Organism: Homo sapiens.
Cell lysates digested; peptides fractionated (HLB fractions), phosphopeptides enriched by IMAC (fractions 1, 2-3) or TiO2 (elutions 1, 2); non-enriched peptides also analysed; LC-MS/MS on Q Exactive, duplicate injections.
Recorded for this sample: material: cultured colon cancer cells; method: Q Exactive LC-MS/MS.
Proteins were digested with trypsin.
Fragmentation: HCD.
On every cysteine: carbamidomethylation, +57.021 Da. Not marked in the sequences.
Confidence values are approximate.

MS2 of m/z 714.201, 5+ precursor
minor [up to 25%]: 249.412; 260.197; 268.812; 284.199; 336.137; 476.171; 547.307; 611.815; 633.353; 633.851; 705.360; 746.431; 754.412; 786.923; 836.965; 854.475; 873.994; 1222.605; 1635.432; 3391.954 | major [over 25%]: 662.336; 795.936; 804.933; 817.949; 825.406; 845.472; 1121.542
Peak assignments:
y2+ 260.197
ILG internal 284.199
y5+ 547.307
b13++ 633.353
b13++ iso1 633.851
y6+ 662.336
b15++ 754.412
b16-H2O++ 795.936
b16++ 804.933
y7+ 825.406
b17-H2O++ 845.472
b17++ 854.475
y16++ 873.994
y10+ 1121.542
y11+ 1222.605
Candidate: ELASALKSALSGHLETVILGLLKTPAQYDASELK
Assignment confidence: highly likely
Calculated mass: 3565.9607 Da
Bond coverage: 11 of 33
Residues whose order the peaks leave open: E1-H13, L14-E15, L19-K23, P25-Q27, A30-E32, L33-K34